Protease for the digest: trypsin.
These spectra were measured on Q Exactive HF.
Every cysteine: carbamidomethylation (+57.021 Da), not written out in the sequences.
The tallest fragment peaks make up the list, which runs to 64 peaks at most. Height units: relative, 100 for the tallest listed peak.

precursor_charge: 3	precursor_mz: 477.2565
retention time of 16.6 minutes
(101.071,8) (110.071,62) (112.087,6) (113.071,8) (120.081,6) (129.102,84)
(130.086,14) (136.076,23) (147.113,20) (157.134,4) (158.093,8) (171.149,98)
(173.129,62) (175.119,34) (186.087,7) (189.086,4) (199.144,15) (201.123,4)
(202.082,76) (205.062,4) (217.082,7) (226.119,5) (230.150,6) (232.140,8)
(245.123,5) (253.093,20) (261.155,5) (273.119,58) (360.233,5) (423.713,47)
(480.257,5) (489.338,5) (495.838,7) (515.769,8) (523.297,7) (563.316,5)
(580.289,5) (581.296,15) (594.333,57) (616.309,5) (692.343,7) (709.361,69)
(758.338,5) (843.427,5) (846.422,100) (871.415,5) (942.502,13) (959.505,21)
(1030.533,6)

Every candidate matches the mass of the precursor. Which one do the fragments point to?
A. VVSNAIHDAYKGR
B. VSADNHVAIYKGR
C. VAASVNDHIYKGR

A, that is, VVSNAIHDAYKGR.

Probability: 99%
Fragment matches:
846.422,y7
171.149,a2
202.082,internal SN
709.361,y6
110.071,imm. H
273.119,internal SNA
594.333,y5
423.713,y7^2
175.119,y1
136.076,imm. Y
959.505,y8
253.093,internal HD
199.144,b2
158.093,y1-17
232.140,y2
515.769,y9^2
523.297,y4
186.087,internal NA
692.343,y6-17
112.087,imm. R-17
1030.533,y9
360.233,y3
480.257,y8^2
616.309,y11^2